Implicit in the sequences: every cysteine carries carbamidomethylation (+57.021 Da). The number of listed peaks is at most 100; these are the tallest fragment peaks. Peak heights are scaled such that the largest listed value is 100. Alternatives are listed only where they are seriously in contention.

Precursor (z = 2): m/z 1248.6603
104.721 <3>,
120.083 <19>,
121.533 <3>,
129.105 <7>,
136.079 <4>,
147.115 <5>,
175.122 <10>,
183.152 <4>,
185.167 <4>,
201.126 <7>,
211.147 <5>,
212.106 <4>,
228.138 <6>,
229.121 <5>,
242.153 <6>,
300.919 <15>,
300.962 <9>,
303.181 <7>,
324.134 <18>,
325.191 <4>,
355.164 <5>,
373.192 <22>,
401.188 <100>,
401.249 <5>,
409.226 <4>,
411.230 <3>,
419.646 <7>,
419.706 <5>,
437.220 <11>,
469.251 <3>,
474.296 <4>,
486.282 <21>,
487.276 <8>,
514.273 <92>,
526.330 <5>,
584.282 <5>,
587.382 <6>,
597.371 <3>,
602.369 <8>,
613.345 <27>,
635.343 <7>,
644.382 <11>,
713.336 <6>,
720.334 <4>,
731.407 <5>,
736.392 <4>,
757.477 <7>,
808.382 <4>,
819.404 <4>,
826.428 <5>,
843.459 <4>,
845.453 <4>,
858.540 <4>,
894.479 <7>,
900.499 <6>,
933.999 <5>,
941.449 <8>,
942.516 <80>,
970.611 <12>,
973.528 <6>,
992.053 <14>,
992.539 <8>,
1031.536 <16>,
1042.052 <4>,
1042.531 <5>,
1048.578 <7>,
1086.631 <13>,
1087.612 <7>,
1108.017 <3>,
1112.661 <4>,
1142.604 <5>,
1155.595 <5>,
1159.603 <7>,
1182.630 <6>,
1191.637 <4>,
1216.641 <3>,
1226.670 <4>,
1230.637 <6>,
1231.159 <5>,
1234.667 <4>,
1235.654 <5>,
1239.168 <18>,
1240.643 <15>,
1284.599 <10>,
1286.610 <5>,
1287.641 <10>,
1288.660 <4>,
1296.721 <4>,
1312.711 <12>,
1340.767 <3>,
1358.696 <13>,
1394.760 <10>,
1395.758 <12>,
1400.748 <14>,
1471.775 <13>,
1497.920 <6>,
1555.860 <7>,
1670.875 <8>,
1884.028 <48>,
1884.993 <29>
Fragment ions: 175.122 is y(1) +R; 644.382 is y(6); 757.477 is y(7) +L; 1112.661 is y(10) +NQL; 1340.767 is y(12) +DI; 1555.860 is y(14) +TN; 1670.875 is y(15) +D; 324.134 is b(3) +ADH; 437.220 is b(4) +L; 584.282 is b(5) +F; 713.336 is b(6) +E; 826.428 is b(7) +L; 941.449 is b(8) +D; 409.226 is a(4); 120.083 is imm(F)
Likeliest peptide: ADHLFELDTNDINQLLGAEVLR
Assignment confidence: 90%
Calculated monoisotopic mass: 2495.2656 Da
Share of listed intensity explained: 12%
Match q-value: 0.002
Source protein: Probable tRNA sulfurtransferase (thiI, A0AAW9JY19)
Organism: Carnobacterium maltaromaticum
Precursor neutral mass: 2495.306 Da
Order not shown by the fragments: A1-H3, T9-N10, D11-I12, N13-L15, G17-L21

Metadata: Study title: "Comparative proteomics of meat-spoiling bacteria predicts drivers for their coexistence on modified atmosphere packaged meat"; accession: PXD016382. Recorded for this sample: material: bacterial cells; medium: meat simulation medium; time: exponential growth phase. The proteins had been digested by trypsin. Spectra were recorded on Q Exactive HF-X using HCD fragmentation.